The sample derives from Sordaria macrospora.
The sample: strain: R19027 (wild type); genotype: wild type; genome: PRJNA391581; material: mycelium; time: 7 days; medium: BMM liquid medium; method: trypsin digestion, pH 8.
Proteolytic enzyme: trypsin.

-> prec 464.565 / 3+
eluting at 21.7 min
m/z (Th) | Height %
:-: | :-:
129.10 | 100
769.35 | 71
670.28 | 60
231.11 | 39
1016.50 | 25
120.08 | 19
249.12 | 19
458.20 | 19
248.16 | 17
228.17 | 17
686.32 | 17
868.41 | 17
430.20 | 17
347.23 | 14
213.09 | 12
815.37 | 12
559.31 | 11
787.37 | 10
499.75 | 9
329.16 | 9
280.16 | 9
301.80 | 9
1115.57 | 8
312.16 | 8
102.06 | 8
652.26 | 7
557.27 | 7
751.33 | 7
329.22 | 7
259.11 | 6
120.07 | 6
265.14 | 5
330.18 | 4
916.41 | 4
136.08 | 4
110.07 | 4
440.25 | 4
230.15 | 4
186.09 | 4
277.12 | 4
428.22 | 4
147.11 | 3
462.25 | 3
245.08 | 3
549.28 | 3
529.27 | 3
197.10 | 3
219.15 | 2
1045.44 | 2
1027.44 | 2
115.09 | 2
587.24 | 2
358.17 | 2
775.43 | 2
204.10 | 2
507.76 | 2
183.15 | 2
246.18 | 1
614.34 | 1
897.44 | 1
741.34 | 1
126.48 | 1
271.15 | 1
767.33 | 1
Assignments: 120.07 y1 | 248.16 y2 | 347.23 y3 | 462.25 y4 | 559.31 y5 | 280.16 y5 2+ | 1016.50 y9 | 1115.57 y10 | 277.12 b2 | 1045.44 b9 | 230.15 y2-H2O | 329.22 y3-H2O | 271.15 y5-H2O 2+ | 499.75 y9-H2O 2+ | 549.28 y10-H2O 2+ | 259.11 b2-H2O | 358.17 b3-H2O | 686.32 b6-H2O | 815.37 b7-H2O | 1027.44 b9-H2O | 102.06 a1 | 249.12 a2 | 312.16 int. PDV | 329.16 int. GRD | 428.22 int. VGRD | 440.25 int. PDVK | 458.20 int. GRDE | 120.08 imm. F
Shortlist:
#1 EFVGRDEPDVKT 0.99
Modified residues: none
Elemental formula: C60H94N16O22
Monoisotopic mass: 1390.6729 Da
Share of listed intensity explained: 37%
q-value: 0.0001
Neutral mass: 1390.673 Da